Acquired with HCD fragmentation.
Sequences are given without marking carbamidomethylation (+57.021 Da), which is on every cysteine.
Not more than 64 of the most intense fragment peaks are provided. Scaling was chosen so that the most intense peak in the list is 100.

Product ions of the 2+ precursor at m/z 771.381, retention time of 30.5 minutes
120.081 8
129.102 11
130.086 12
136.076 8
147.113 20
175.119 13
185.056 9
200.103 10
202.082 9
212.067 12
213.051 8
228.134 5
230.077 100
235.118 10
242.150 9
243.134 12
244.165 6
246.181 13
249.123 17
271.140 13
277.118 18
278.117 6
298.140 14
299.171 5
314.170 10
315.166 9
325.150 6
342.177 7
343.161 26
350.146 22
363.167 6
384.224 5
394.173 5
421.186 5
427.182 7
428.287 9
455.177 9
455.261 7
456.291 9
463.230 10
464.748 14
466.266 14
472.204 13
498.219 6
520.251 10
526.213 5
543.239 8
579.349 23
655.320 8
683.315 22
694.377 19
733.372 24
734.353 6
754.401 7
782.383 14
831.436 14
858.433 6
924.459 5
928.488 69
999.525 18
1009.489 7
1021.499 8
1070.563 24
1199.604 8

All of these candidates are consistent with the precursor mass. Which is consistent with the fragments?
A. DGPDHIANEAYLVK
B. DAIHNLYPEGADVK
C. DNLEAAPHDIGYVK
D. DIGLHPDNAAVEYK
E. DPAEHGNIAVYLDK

C = DNLEAAPHDIGYVK.

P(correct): 0.99
Matched peaks:
mz,ion
129.10,y(1)-H2O
130.09,y(1)-NH3
136.08,imm. Y
147.11,y(1)
202.08,a(2)
212.07,b(2)-H2O
213.05,b(2)-NH3
228.13,int(NL)
230.08,b(2)
235.12,int(PH)
243.13,int(LE)
246.18,y(2)
314.17,int(LEA)
315.17,a(3)
325.15,b(3)-H2O
343.16,b(3)
350.15,int(PHD)
421.19,int(APHD)
455.18,b(4)-NH3
463.23,int(PHDI)
464.75,y(8)++
466.27,y(4)
472.20,b(4)
520.25,int(PHDIG)
526.21,b(5)-NH3
543.24,b(5)
579.35,y(5)
683.32,int(PHDIGY)
694.38,y(6)
831.44,y(7)
928.49,y(8)
999.53,y(9)
1070.56,y(10)
1199.60,y(11)